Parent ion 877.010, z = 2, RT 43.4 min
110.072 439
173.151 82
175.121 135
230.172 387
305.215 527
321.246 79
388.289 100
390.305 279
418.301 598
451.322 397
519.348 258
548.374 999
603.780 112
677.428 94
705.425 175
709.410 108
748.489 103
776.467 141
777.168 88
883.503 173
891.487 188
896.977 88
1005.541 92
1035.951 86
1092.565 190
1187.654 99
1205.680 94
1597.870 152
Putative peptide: [+304.2071]-ITWADNSLPK[+304.2071]
Certainty: firm, 99%
PTMs: a TMTpro tag on the N-terminus and a TMTpro tag on K10; Formula: C68[13C]14H131N15[15N]4O22; Bonds covered: 9 of 9; Taxon: Mus musculus
Ion assignments:
mz,ion
305.22,whole tag
390.31,a1
418.30,b1
451.32,y1
519.35,b2
548.37,y2
677.43,a3
705.43,b3
748.49,y4
776.47,b4
891.49,b5
1005.54,b6
1092.57,b7
1187.65,b8-H2O

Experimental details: The sample derives from Mus musculus. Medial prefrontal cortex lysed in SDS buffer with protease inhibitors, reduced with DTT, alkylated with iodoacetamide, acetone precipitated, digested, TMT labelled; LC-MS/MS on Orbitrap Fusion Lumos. The sample: material: medial prefrontal cortex. Protein digestion was performed with trypsin. Data were collected on Orbitrap Fusion Lumos.